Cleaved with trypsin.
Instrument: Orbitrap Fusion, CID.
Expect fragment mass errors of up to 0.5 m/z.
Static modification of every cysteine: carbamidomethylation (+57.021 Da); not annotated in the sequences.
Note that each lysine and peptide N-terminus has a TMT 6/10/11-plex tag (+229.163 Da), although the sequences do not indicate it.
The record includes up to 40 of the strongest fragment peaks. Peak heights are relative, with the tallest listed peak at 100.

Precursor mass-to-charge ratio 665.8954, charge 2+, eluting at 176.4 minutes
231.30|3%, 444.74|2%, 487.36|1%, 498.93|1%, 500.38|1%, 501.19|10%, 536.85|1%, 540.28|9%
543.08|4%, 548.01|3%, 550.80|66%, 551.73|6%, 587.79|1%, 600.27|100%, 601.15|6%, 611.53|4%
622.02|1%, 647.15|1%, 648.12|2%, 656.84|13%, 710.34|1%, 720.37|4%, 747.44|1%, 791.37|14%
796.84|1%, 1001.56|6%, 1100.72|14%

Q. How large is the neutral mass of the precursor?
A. Evaluating 2 × (m/z − 1.00728) gives 1329.776 Da.

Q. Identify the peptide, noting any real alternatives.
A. DFEVAPLVVL
Certainty: 0.99

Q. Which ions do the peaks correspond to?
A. b_8 = 1100.72, b_5 = 791.37, parent-H2O 2+ = 656.84, y_5 = 540.28, b_7 = 1001.56, b_4 = 720.37, y_6 = 611.53, y_2 = 231.30

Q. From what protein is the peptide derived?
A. Brix domain (PAPYR_10526, A0ABQ8U9Y7), residues 131 to 140.

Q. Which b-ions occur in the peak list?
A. b4, b5, b7 and b8.

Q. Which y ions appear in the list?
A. y2, y5 and y6.

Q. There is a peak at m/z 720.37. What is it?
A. m/z: 720.37 | Ion: b_4 | Description: the first 4 residues (DFEV), charge 1+